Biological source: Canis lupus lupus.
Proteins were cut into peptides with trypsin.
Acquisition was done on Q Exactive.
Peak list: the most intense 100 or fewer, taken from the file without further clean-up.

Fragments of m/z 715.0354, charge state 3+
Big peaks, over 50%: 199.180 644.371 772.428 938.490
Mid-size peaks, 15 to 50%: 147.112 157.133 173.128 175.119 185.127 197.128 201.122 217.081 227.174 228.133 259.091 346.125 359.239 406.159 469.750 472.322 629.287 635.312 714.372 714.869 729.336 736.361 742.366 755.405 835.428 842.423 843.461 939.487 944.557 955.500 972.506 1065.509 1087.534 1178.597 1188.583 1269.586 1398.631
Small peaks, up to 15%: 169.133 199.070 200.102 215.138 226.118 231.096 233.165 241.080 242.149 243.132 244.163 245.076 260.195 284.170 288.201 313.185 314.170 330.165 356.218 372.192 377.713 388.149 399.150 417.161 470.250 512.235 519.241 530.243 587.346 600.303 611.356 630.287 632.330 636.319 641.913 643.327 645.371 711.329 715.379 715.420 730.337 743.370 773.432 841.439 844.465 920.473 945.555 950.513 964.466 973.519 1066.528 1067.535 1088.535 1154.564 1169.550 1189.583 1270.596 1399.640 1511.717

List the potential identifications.
IAQSEAELITDEAQGDLALR, high, 99%

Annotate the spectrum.
- 938.490: b9-NH3
- 644.371: y6
- 199.180: internal LI-CO
- 772.428: y7
- 843.461: y8
- 1188.583: y11
- 842.423: b8
- 472.322: y4
- 729.336: b7
- 1087.534: y10
- 939.487: b9-NH3 iso1
- 227.174: internal LI
- 217.081: internal SE
- 972.506: y9
- 157.133: a2
- 175.119: y1
- 955.500: b9
- 185.127: b2
- 359.239: y3
- 346.125: internal TDE
- 755.405: y7-NH3
- 197.128: internal IT-H2O
- 645.371: y6 iso1
- 245.076: internal DE
- 844.465: y8 iso1
- 773.432: y7 iso1
- 1154.564: b11-NH3
- 1189.583: y11 iso1
- 288.201: y2
- 243.132: internal EL
- 587.346: y5
- 417.161: internal SEAE
- 1088.535: y10 iso1
- 313.185: b3
- 711.329: b7-H2O
- 215.138: internal IT
- 314.170: y6-NH3 2+
- 377.713: y7-H2O 2+
- 730.337: b7 iso1
- 330.165: internal ITD
- 512.235: b5-NH3
- 600.303: b6
- 200.102: internal AQ
- 199.070: internal SE-H2O
- 356.218: internal ELI

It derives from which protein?
Unconventional myosin-VI (MYO6, A0A8C0MV85), residues 1016 to 1035.

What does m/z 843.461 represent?
That peak, m/z 843.461, is y8: the last 8 residues (AQGDLALR), charge 1+.

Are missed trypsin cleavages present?
Missed sites: 0.

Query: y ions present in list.
y1, y2, y3, y4, y5, y6, y7, y8, y9, y10 and y11.